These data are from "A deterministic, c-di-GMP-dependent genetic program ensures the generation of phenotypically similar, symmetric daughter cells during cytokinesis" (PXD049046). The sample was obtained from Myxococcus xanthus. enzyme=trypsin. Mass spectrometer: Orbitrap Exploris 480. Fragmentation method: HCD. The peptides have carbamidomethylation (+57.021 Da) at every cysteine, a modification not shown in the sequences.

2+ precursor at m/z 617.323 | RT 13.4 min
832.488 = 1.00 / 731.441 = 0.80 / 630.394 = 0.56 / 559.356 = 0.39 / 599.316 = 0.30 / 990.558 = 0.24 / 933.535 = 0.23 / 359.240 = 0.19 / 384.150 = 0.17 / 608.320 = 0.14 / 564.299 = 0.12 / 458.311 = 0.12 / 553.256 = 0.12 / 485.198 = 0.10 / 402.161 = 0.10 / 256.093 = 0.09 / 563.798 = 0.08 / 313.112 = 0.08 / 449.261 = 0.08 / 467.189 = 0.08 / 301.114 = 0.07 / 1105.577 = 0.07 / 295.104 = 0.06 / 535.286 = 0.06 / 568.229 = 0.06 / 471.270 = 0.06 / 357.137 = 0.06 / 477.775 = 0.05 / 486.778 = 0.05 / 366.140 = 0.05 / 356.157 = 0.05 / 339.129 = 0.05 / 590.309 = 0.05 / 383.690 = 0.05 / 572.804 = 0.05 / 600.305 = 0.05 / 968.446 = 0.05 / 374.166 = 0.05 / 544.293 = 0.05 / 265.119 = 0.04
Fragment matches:
359.24 → y3 +LAR
458.31 → y4 +V
559.36 → y5 +T
630.39 → y6 +A
731.44 → y7 +T
832.49 → y8 +T
933.54 → y9 +T
990.56 → y10 +G
1105.58 → y11 +D
301.11 → b4
402.16 → b5 +T
486.78 → y10-H2O++
544.29 → y11-H2O++
572.80 → y12-H2O++
384.15 → b5-H2O
485.20 → b6-H2O
374.17 → a5
608.32 → precursor-H2O++
Assignment: AGDGTTTATVLAR
Estimated probability: 0.99
Formula: C50H88N16O20; Monoisotopic mass: 1232.6361 Da; Share of listed intensity explained: 72%; Bond coverage: 9 of 12; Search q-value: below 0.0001; Source protein: Chaperonin GroEL 1 (groEL1, Q1D3Y5); Order not fixed by the main ion series: A1-G2, L11-R13